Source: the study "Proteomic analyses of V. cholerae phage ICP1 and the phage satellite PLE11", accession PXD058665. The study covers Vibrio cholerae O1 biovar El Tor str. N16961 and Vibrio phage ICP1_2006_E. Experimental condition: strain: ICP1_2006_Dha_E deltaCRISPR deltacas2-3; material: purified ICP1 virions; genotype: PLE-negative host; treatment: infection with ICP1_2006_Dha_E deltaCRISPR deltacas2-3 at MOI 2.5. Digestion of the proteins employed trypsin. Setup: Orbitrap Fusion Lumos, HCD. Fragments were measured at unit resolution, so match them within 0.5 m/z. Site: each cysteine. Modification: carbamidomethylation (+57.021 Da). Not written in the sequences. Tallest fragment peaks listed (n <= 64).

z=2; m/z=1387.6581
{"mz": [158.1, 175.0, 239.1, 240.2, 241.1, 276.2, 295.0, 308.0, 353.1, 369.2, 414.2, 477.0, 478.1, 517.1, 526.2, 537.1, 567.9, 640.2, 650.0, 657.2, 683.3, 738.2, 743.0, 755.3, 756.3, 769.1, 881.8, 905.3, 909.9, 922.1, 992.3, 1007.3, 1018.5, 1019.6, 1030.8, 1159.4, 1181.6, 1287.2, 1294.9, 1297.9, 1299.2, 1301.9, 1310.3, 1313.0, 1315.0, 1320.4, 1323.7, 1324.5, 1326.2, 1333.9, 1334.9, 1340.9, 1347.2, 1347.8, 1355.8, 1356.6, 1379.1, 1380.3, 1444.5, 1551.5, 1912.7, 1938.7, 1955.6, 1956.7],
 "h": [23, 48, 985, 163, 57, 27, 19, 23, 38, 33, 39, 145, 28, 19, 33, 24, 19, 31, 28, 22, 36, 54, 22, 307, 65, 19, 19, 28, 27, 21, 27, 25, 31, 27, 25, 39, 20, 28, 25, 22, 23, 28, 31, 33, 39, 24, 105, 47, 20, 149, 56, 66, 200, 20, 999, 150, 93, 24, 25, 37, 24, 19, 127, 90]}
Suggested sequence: RQEIIDSMGENNGFTSM[Oxidation]VVLCTTR, 80% or RQEIIDSM[Oxidation]GENNGFTSMVVLCTTR, 5%
Precursor neutral mass: 2773.302 Da
Assigned peaks (top candidate): y(1)-NH3 at 158.1, y(1) at 175.0, y(2) at 276.2, b(3) at 414.2, y(4) at 537.1, b(5) at 640.2, y(5) at 650.0, b(6)-NH3 at 738.2, b(6) at 755.3, b(6) isotope at 756.3, b(10) at 1159.4, b(13) at 1444.5